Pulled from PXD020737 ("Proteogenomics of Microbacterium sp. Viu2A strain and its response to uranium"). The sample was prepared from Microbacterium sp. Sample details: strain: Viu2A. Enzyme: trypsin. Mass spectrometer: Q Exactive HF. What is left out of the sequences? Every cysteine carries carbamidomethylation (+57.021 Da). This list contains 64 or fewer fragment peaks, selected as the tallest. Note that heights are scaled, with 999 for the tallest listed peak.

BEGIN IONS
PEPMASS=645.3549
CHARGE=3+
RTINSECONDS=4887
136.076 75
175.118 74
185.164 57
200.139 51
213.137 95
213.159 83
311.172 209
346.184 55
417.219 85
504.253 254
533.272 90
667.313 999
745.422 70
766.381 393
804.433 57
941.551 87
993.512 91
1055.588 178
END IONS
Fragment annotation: y6 (667.313), y7 (766.381), y5 (504.253), int(PVN) (311.172), b10 (1055.588), y9 (993.512), b9 (941.551), y4 (417.219), b2 (213.159), imm Y (136.076), y1 (175.118), b7 (745.422), a2 (185.164), y3 (346.184)
Sequence: LVKGFEAPVNLVYSAGNR (0.99)
PTMs: none
Formula: C88H140N24O25
Error: +0.4 ppm
Matched intensity: 90%
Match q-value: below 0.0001
Stretches of unproven order: L1-V2, K3-A7, P8-V9, G16-N17